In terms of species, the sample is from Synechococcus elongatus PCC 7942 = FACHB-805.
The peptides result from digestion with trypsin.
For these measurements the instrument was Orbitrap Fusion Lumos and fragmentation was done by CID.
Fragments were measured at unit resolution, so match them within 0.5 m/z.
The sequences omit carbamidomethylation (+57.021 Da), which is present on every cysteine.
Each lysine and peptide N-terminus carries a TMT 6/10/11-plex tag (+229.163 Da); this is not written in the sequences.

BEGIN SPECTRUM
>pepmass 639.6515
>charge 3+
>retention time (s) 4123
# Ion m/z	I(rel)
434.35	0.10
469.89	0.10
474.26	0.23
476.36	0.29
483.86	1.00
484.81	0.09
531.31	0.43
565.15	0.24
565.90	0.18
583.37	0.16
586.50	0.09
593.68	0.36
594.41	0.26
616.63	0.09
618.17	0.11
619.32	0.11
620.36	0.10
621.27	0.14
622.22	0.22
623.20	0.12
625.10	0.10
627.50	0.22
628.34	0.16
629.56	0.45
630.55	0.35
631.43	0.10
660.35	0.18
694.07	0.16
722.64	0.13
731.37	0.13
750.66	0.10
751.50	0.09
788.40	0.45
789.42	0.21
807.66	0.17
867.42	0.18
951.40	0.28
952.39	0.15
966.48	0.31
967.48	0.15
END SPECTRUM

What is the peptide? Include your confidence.
M[Oxidation]GATFNVYGAEGGIER
Confidence: firm
Not ruled out: none close

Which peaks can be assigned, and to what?
* 434.35 = b2 or b6^2+
* 474.26 = y4
* 476.36 = y9^2+
* 483.86 = b7^2+
* 531.31 = y5
* 593.68 = b9^2+
* 629.56 = b10^2+
* 660.35 = y6
* 694.07 = b11^2+
* 722.64 = b12^2+
* 731.37 = y7
* 788.40 = y8
* 789.42 = y8 M+1
* 807.66 = b14^2+
* 867.42 = b6
* 951.40 = y9
* 952.39 = y9 M+1
* 966.48 = b7
* 967.48 = b7 M+1